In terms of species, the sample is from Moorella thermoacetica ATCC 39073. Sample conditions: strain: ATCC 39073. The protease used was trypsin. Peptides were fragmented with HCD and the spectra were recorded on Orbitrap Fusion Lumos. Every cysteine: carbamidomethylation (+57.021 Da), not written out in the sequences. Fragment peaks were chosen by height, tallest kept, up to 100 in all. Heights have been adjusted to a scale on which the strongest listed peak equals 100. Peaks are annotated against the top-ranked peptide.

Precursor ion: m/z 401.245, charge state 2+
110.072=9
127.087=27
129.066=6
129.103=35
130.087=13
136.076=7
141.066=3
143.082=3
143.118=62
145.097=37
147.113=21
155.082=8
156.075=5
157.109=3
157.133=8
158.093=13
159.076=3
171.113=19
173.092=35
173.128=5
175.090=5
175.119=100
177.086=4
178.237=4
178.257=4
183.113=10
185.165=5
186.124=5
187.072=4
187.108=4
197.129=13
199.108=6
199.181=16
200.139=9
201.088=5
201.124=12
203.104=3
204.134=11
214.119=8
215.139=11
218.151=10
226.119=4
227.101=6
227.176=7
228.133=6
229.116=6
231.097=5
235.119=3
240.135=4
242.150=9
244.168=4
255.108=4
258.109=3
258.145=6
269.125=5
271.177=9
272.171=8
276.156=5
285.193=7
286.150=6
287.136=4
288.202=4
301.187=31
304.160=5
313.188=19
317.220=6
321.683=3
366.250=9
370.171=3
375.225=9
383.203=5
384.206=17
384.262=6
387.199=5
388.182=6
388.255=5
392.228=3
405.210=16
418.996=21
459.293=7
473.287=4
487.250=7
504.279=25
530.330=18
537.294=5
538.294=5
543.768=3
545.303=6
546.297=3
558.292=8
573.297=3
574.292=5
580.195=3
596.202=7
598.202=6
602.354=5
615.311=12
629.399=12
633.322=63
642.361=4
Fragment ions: 129.103 y1-H2O | 130.087 y1-NH3 | 145.097 a2 | 147.113 y1 | 155.082 b2-H2O | 173.092 b2 | 200.139 y2-H2O | 201.124 y2-NH3 | 218.151 y2 | 244.168 a3 | 317.220 y3 | 388.255 y4 | 459.293 y5 | 530.330 y6 | 629.399 y7
Rank 1: TAVAAAVAK
Est. probability: 99%
Modified residues: none
Calculated mass: 800.4756 Da
Neutral mass: 800.475 Da
Order not fixed by the main ion series: T1-A2